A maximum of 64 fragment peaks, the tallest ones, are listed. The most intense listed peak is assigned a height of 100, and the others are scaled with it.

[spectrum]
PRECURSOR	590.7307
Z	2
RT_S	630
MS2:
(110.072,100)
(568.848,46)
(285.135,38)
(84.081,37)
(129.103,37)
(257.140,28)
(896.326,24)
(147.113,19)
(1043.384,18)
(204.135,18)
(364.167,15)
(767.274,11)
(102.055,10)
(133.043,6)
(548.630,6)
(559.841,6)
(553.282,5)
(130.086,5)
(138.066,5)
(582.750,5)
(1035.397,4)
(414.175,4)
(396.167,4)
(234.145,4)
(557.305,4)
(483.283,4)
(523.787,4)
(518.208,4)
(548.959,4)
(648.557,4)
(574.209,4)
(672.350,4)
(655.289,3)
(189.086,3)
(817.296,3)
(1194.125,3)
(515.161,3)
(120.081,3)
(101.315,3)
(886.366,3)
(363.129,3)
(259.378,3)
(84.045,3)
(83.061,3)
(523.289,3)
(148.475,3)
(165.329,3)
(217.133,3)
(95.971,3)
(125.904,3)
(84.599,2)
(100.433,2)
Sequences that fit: {"HFEC[Carbamidomethyl]NEC[Carbamidomethyl]GK": "very strong, 99%"}
Mods: carbamidomethylation on C4 and carbamidomethylation on C7
Chemical formula: C47H69N15O17S2
Theoretical neutral mass: 1179.4437 Da
Error: +2.6 ppm
Bonds covered: 7 of 8
Precursor neutral mass: 1179.447 Da
Order not fixed by the main ion series: N5-E6
Fragment annotation:
110.072  imm(H)
285.135  b2
84.081  imm(K-NH3)
129.103  y1-H2O
257.140  a2
896.326  y7
147.113  y1
1043.384  y8
204.135  y2
364.167  y3
767.274  y6
102.055  imm(E)
133.043  imm(C(cam))
130.086  y1-NH3
414.175  b3
396.167  b3-H2O
574.209  b4
817.296  b6
120.081  imm(F)
84.045  imm(E-H2O)

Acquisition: The specimen is from Homo sapiens. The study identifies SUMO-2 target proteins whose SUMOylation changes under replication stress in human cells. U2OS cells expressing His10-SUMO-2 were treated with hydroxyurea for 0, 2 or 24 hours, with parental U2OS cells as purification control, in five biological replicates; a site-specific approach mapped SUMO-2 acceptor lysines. The sample: strain: U2OS; treatment: untreated; time: 0 h; extract: His10-SUMO-2 conjugate purification (denaturing). The protease used was trypsin. Fragmentation = HCD.